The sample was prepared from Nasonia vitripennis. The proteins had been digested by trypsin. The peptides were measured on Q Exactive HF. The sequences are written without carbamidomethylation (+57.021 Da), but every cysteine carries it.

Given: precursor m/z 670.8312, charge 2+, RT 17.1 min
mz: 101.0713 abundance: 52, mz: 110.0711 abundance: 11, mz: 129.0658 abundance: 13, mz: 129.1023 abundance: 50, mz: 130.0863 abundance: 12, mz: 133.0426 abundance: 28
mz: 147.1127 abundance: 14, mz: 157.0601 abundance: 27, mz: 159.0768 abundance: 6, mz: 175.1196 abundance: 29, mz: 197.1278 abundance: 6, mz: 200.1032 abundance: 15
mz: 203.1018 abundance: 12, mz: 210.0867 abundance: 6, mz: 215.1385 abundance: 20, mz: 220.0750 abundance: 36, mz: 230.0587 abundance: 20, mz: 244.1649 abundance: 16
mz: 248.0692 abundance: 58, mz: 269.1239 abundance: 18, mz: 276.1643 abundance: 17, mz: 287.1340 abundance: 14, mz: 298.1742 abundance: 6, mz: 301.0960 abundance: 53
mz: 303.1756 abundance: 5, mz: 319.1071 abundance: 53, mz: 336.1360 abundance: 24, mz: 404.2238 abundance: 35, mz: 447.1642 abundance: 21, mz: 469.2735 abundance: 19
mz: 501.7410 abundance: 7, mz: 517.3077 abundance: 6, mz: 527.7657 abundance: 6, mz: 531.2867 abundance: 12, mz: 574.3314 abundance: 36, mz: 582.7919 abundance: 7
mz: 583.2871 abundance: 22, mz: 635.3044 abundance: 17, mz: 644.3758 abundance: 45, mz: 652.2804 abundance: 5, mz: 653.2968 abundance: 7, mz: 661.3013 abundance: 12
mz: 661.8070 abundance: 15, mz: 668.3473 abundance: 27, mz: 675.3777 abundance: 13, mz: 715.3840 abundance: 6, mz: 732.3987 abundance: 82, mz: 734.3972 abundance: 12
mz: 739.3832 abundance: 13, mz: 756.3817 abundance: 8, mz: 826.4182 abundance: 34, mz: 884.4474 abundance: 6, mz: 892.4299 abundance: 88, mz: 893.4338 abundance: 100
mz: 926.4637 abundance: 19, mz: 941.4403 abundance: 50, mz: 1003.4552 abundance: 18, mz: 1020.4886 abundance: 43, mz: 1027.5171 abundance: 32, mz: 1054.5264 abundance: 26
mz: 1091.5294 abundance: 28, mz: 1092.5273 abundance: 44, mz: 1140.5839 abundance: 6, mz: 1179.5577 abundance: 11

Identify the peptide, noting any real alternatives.
ASQLDSAHEVQR - very high, 99%

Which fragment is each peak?
101.0713 -> Q immonium | 110.0711 -> H immonium | 159.0768 -> b2 | 175.1196 -> y1 | 269.1239 -> b3-18 | 287.1340 -> b3 | 303.1756 -> y2 | 527.7657 -> y9^2 | 531.2867 -> y4 | 582.7919 -> y10-18^2 | 583.2871 -> y10-17^2 | 635.3044 -> y11^2 | 668.3473 -> y5 | 739.3832 -> y6 | 826.4182 -> y7 | 941.4403 -> y8 | 1054.5264 -> y9
Another precursor seems to contribute: CSAQCGTGIQTR, charge 2, m/z 669.80; its peaks: 248.0692 -> b2 | 276.1643 -> y2 | 319.1071 -> b3 | 404.2238 -> y3 | 447.1642 -> b4 | 517.3077 -> y4 | 574.3314 -> y5 | 675.3777 -> y6 | 732.3987 -> y7 | 892.4299 -> y8 | 1020.4886 -> y9 | 1091.5294 -> y10